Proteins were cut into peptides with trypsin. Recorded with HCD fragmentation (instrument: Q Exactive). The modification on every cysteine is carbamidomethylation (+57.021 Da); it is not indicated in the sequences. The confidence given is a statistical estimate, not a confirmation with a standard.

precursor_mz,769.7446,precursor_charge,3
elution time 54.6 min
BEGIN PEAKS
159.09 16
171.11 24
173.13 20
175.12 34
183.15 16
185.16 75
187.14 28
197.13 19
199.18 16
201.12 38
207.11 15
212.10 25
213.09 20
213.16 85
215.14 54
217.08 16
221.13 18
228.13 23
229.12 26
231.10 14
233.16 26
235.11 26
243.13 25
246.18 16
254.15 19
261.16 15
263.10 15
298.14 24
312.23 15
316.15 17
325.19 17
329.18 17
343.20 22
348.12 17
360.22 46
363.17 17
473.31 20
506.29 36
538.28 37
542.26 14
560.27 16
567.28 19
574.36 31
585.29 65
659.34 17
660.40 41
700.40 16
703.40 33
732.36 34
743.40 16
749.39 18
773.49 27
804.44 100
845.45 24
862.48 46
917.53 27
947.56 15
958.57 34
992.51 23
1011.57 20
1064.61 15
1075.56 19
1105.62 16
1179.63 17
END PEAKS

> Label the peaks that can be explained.
246.18 [y2] | 360.22 [y3] | 473.31 [y4] | 574.36 [y5] | 703.40 [y6] | 804.44 [y7] | 917.53 [y8] | 1064.61 [y9] | 1179.63 [y10] | 213.16 [b2] | 312.23 [b3] | 659.34 [b6] | 343.20 [y3-NH3] | 185.16 [a2] | 298.14 [int(VSE-H2O)] | 316.15 [int(VSE)] | 329.18 [int(TIN)] | 348.12 [int(SEM)] | 585.29 [int(PGTTLD)]

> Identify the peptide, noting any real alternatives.
VLVSEMPGTTLDFITETINVK
Match confidence: firm

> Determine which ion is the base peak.
You are looking at y7 at m/z 804.44, which corresponds to the last 7 residues (TETINVK), charge 1+.

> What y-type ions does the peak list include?
y2, y3, y4, y5, y6, y7, y8, y9 and y10.

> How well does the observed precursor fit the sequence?
Expected m/z 769.7433; deviation +1.7 ppm.